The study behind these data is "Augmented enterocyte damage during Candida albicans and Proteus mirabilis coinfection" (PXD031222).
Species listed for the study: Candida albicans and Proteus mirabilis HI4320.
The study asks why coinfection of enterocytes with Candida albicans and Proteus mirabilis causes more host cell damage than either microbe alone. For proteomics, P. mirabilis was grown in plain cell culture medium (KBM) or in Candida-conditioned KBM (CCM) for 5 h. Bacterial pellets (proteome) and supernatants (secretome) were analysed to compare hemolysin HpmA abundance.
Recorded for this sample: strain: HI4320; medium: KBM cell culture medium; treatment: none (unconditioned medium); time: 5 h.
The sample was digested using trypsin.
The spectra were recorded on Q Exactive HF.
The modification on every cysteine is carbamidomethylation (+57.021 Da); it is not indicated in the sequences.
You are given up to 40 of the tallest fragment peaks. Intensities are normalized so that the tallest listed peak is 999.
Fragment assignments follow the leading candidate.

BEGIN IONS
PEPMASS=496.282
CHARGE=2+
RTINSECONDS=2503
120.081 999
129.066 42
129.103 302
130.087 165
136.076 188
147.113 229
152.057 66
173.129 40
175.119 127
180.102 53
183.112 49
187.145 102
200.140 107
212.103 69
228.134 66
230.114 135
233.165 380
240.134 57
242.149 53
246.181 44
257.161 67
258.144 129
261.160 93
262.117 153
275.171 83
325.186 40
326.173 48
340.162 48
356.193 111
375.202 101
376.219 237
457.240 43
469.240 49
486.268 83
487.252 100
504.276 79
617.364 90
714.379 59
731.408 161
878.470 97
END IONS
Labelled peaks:
y1 +K: 147.113
y2 +Q: 275.171
y3 +T: 376.219
y4 +Q: 504.276
y5 +L: 617.364
y6 +N: 731.408
y7 +F: 878.470
b2 +IF: 261.160
b3 +N: 375.202
y1-H2O: 129.103
y1-NH3: 130.087
y2-H2O: 257.161
y2-NH3: 258.144
y4-H2O: 486.268
y4-NH3: 487.252
y6-NH3: 714.379
a2: 233.165
internal NL-CO: 200.140
internal QT-H2O: 212.103
internal NL: 228.134
internal QT: 230.114
internal LQ: 242.149
internal FN: 262.117
internal NLQ: 356.193
internal NLQT: 457.240
immonium F: 120.081
ID: IFNLQTQK (confidence 99%)
Modifications: none
Theoretical neutral mass: 990.5498 Da
Matched intensity: 81%
Measured neutral mass: 990.549 Da